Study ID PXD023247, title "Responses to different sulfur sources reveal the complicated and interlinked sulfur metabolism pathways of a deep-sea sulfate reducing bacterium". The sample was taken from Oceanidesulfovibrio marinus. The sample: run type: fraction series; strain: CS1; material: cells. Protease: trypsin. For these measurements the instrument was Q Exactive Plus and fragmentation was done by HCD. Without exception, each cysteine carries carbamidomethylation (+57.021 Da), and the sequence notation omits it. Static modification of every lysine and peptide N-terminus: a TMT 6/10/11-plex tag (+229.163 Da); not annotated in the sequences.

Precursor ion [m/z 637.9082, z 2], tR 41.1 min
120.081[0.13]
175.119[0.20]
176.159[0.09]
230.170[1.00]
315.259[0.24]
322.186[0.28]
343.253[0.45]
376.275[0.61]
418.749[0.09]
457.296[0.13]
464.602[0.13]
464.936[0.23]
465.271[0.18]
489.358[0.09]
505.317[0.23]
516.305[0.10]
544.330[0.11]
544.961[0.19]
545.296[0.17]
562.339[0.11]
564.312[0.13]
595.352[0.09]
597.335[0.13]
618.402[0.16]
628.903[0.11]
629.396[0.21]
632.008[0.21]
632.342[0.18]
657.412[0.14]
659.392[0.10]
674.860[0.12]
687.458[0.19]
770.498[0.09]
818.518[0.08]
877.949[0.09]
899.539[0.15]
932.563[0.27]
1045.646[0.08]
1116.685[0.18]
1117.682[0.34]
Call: INSLLEK (99%)
Formula: C52[13C]8H105N11[15N]2O16 | Calculated monoisotopic mass: 1273.8011 Da | Precursor mass error: +0.6 ppm | Explained intensity: 51% | Cleavages seen: 6 of 6 | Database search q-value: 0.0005 | Observed mass: 1273.802 Da
Marked peaks: 230.170 = tag ion; 376.275 = y1; 343.253 = b1; 932.563 = y6; 315.259 = a1; 505.317 = y2; 629.396 = parent-NH3^2; 618.402 = y3; 899.539 = b6; 657.412 = b4; 457.296 = b2; 628.903 = parent-H2O^2; 544.330 = b3; 770.498 = b5; 818.518 = y5